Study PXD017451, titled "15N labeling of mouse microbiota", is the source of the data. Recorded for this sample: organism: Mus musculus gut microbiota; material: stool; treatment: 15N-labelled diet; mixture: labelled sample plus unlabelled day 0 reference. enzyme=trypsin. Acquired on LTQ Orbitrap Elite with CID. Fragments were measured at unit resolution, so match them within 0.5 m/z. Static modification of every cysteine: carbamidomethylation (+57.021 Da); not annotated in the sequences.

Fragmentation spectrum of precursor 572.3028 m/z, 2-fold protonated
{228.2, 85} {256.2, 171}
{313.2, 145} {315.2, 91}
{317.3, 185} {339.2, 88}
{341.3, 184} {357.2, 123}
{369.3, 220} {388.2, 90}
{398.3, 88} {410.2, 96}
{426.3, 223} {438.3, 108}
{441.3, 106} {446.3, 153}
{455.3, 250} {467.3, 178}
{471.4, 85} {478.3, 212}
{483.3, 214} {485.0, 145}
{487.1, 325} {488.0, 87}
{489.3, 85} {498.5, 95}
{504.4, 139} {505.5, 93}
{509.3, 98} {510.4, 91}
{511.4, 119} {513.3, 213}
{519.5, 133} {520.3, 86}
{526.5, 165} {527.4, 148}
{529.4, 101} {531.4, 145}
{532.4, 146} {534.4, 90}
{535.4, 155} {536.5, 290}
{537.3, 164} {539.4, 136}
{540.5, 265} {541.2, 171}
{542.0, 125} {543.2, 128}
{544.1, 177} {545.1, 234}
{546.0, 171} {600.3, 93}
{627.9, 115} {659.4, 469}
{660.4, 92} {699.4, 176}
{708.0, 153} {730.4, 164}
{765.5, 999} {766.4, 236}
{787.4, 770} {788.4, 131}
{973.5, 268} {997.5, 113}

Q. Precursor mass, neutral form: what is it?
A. With 1.00728 as the proton mass, (m/z − 1.00728) × 2 = 1142.591 Da.

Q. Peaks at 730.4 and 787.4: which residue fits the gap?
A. The gap comes to 57.0. The residue that fits is glycine (G), residue mass 57.0.

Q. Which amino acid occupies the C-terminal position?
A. Lysine, written K.

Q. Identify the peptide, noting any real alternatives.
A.
1. GLGEGAVNEAVK 0.99

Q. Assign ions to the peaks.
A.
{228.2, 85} [b3 or y2-H2O] {256.2, 171} [none]
{313.2, 145} [none] {315.2, 91} [none]
{317.3, 185} [y3] {339.2, 88} [b4-H2O]
{341.3, 184} [none] {357.2, 123} [b4]
{369.3, 220} [none] {388.2, 90} [none]
{398.3, 88} [none] {410.2, 96} [none]
{426.3, 223} [none] {438.3, 108} [none]
{441.3, 106} [none] {446.3, 153} [y4]
{455.3, 250} [none] {467.3, 178} [b6-H2O]
{471.4, 85} [none] {478.3, 212} [none]
{483.3, 214} [none] {485.0, 145} [none]
{487.1, 325} [y10(2+)] {488.0, 87} [none]
{489.3, 85} [none] {498.5, 95} [none]
{504.4, 139} [none] {505.5, 93} [none]
{509.3, 98} [none] {510.4, 91} [none]
{511.4, 119} [none] {513.3, 213} [none]
{519.5, 133} [none] {520.3, 86} [none]
{526.5, 165} [none] {527.4, 148} [none]
{529.4, 101} [none] {531.4, 145} [none]
{532.4, 146} [none] {534.4, 90} [none]
{535.4, 155} [none] {536.5, 290} [none]
{537.3, 164} [none] {539.4, 136} [none]
{540.5, 265} [none] {541.2, 171} [none]
{542.0, 125} [none] {543.2, 128} [none]
{544.1, 177} [none] {545.1, 234} [none]
{546.0, 171} [none] {600.3, 93} [none]
{627.9, 115} [none] {659.4, 469} [y6]
{660.4, 92} [y6 isotope] {699.4, 176} [none]
{708.0, 153} [none] {730.4, 164} [y7]
{765.5, 999} [none] {766.4, 236} [none]
{787.4, 770} [y8] {788.4, 131} [y8 isotope]
{973.5, 268} [y10] {997.5, 113} [b11]

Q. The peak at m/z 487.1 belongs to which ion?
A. Peak m/z 487.1 -> y10(2+): the last 10 residues (GEGAVNEAVK), charge 2+.